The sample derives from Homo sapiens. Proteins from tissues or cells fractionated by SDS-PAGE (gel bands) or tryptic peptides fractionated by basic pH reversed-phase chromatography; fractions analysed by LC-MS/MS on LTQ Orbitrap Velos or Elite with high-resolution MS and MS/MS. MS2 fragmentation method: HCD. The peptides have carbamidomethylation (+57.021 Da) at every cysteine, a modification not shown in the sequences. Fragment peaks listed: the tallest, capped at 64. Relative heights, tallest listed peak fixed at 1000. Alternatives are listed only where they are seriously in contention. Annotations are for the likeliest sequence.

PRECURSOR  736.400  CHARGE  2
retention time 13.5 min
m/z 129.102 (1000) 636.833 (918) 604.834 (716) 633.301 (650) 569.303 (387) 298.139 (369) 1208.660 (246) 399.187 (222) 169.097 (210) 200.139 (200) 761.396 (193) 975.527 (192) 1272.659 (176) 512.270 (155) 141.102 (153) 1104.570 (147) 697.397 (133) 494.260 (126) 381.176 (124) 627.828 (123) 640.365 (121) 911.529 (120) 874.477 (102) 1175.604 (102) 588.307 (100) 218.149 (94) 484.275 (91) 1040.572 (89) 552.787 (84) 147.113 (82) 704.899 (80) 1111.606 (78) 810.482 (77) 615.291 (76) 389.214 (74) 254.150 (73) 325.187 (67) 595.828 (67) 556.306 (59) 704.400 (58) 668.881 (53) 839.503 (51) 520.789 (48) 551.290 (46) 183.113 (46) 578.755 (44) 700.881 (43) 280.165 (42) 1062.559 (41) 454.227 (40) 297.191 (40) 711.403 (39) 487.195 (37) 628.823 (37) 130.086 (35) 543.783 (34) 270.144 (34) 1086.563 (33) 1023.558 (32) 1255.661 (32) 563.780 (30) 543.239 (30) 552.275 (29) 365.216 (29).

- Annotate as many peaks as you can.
  129.102 y1-H2O+; 636.833 y12++; 604.834 y12-CH4SO++; 633.301 y6+; 569.303 y6-CH4SO+; 298.139 int. PAE; 1208.660 y12-CH4SO+; 399.187 int. PAET; 200.139 b2+; 761.396 y7+; 975.527 y9+; 1272.659 y12+; 512.270 int. PAETL; 1104.570 y10+; 697.397 y7-CH4SO+; 627.828 b12++; 640.365 int. PAETLK; 911.529 y9-CH4SO+; 874.477 y8+; 1175.604 y11+; 588.307 y11++; 218.149 y2+; 1040.572 y10-CH4SO+; 552.787 y10++; 147.113 y1+; 704.899 precursor-CH4SO++ M+1; 1111.606 y11-CH4SO+; 810.482 y8-CH4SO+; 389.214 y4+; 556.306 y11-CH4SO++; 704.400 precursor-CH4SO++; 668.881 y13-CH4SO++; 839.503 b8+; 520.789 y10-CH4SO++; 183.113 b2-NH3+; 700.881 y13++; 280.165 b3-NH3+; 297.191 b3+; 711.403 b7+; 487.195 int. PM[Oxidation]GNA; 130.086 y1-NH3+; 543.783 y10-H2O++; 1086.563 y10-H2O+

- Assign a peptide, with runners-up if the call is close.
  AKPAETLKPM[Oxidation]GNAK
Conf.: 99%
Other candidates: nothing close

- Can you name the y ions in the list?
  y1, y2, y4, y6, y7, y8, y9, y10, y11, y12 and y13.

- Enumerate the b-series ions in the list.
  b2, b3, b7, b8 and b12.

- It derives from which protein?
  Myosin light chain kinase, smooth muscle (MYLK, Q15746), residues 1029 to 1042.

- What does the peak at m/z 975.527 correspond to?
  You are looking at y9+ at m/z 975.527, which corresponds to the last 9 residues (TLKPMGNAK), charge 1+.